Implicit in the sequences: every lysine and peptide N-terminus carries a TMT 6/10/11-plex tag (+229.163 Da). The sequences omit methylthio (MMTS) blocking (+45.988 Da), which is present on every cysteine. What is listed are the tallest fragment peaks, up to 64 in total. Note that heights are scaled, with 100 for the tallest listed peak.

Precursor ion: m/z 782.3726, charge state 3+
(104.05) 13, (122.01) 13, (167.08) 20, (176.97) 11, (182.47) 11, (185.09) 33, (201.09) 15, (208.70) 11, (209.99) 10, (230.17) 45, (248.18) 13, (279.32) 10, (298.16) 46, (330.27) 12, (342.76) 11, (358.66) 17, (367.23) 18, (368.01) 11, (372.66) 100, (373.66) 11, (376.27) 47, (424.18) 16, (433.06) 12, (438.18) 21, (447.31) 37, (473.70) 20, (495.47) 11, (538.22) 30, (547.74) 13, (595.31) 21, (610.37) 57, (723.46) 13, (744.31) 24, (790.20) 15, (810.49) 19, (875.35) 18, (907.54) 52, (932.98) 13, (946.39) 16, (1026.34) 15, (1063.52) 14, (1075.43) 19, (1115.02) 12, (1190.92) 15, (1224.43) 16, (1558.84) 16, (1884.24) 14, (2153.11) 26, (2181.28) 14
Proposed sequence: HNNCMAECLTPSIYAK [high]
Elemental formula: C93[13C]8H163N23[15N]2O28S5; Error: +2.0 ppm; Share of listed intensity explained: 67%; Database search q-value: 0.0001; Protein: Creatine kinase S-type, mitochondrial (CKMT2, O77814); Residues: 60-75; Order not shown by the fragments: L9-T10
Labelled peaks: [(376.27, "y1"), (447.31, "y2"), (610.37, "y3"), (723.46, "y4"), (810.49, "y5"), (907.54, "y6"), (367.23, "b1"), (595.31, "b3"), (298.16, "b3(2+)"), (744.31, "b4"), (372.66, "b4(2+)"), (875.35, "b5"), (438.18, "b5(2+)"), (946.39, "b6"), (473.70, "b6(2+)"), (1075.43, "b7"), (538.22, "b7(2+)"), (1224.43, "b8"), (167.08, "internal PS-18"), (185.09, "internal PS"), (201.09, "internal AE"), (104.05, "imm(M)"), (230.17, "tag ion")]

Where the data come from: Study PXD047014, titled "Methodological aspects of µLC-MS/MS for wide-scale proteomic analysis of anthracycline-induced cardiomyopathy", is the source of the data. Species: Oryctolagus cuniculus. Experimental condition: strain: New Zealand White; material: left ventricular myocardium; tmt channels: daunorubicin-treated and saline control, 3 animals each. For digestion, trypsin was used. The mass spectrometer used was Q Exactive, with HCD as the fragmentation method.